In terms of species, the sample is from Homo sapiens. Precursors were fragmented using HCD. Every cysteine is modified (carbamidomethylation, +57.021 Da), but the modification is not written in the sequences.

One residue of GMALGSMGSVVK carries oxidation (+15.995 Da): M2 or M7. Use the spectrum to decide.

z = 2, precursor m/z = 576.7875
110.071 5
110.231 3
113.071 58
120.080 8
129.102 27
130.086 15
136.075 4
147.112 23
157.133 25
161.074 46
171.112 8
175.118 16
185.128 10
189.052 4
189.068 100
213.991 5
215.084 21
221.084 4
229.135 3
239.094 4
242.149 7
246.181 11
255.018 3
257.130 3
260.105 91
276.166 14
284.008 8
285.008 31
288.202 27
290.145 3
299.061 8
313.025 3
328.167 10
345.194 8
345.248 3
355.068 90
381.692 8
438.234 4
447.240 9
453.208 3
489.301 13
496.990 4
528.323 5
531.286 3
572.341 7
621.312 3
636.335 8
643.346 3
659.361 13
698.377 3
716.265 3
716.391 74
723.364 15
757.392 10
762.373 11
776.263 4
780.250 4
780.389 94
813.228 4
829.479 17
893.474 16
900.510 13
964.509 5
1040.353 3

Ion evidence (b2 at 189.068, b3 at 260.105 and y8 at 780.389) fits M7, not M2. The peptide is GMALGSM(ox)GSVVK; the site is M7.

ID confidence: confident, 99%
Fragment annotation:
147.112  y1
246.181  y2
345.248  y3
489.301  y5
636.335  y6
723.364  y7
780.389  y8
893.474  y9
447.240  y9^2
964.509  y10
189.068  b2
260.105  b3
129.102  y1-H2O
130.086  y1-NH3
572.341  y6-CH4SO
716.391  y8-CH4SO
762.373  y8-H2O
381.692  y8-H2O^2
829.479  y9-CH4SO
438.234  y9-H2O^2
900.510  y10-CH4SO
161.074  a2
157.133  internal AL-CO
171.112  internal LG
185.128  internal AL
242.149  internal ALG